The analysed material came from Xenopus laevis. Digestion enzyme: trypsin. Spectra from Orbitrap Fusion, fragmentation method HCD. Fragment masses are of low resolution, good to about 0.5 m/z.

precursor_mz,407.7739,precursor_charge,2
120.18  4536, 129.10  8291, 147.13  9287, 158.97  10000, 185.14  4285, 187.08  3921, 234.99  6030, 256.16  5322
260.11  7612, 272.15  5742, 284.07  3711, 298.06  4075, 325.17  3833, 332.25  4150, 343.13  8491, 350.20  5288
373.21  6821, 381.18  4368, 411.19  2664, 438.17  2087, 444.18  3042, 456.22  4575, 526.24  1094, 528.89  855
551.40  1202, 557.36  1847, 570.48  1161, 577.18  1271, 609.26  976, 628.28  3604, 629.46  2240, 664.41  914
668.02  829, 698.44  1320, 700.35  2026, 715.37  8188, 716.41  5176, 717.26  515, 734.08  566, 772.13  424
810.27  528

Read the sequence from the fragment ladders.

The precursor ion (m/z 407.7739, charge 2+) has a neutral mass of 813.533 Da.

Series: y; read from: C-terminus; start: water plus a proton (19.018):
y1 147.13: +128.11 = K/Q
y2 260.11: +112.98 = L/I
y3 373.21: +113.10 = L/I
y4 444.18: +70.97 = A
y5 557.36: +113.18 = L/I
y6 628.28: +70.92 = A
y7 715.37: +87.09 = S
MH+ - last y ion: 99.17 = V

The match is the peptide VSALALLK. Its calculated mass is 813.532 Da. Caveat: nothing in these steps tells L from I or K from Q.

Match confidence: high, 99%
Fragment matches: 129.10 y_1-H2O, 147.13 y_1, 158.97 a_2, 187.08 b_2, 260.11 y_2, 373.21 y_3, 444.18 y_4, 557.36 y_5, 628.28 y_6, 698.44 y_7-NH3, 715.37 y_7